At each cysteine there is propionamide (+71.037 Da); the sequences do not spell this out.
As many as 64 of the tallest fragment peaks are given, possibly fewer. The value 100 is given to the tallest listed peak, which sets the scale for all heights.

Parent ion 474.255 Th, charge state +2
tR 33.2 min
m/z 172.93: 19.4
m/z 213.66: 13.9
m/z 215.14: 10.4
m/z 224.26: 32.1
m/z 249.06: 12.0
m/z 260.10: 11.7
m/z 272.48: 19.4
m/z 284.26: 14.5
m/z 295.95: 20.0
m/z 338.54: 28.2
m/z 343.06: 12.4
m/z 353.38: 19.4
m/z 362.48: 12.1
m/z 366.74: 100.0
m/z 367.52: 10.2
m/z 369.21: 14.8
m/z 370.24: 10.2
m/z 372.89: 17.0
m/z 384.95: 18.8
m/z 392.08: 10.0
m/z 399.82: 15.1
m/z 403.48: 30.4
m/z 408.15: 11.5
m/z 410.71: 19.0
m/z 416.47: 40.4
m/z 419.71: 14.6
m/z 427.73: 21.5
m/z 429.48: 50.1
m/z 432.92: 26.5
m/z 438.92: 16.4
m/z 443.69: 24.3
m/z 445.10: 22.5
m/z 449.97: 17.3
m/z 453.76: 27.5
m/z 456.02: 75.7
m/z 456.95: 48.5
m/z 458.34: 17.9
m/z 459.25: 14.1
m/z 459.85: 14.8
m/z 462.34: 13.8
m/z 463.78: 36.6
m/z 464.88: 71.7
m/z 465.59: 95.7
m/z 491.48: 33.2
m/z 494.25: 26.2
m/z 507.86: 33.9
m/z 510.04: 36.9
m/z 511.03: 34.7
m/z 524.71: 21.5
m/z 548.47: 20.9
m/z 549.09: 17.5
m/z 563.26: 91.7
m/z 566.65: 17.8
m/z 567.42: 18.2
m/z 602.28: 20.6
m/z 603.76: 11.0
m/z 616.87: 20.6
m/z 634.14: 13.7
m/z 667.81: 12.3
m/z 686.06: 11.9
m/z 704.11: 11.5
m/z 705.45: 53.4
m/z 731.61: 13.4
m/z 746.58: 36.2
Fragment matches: 563.26 is y5, 634.14 is y6, 705.45 is y7, 353.38 is y7++, 215.14 is a2, 465.59 is p-H2O++
Hits:
1. ELAASLTDK: probable
Modified residues: none
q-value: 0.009
Protein match: Hydroxylamine reductase (hcp, A0ABQ0E562)
Location: 98-106
Measured neutral mass: 946.495 Da
Order not fixed by the main ion series: E1-L2, S5-K9

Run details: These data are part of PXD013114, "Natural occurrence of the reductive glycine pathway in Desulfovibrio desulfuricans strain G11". Sample species: Desulfovibrio falkowii. Digest: trypsin. These are CID spectra acquired on LTQ Orbitrap. Fragment tolerance: 0.5 m/z.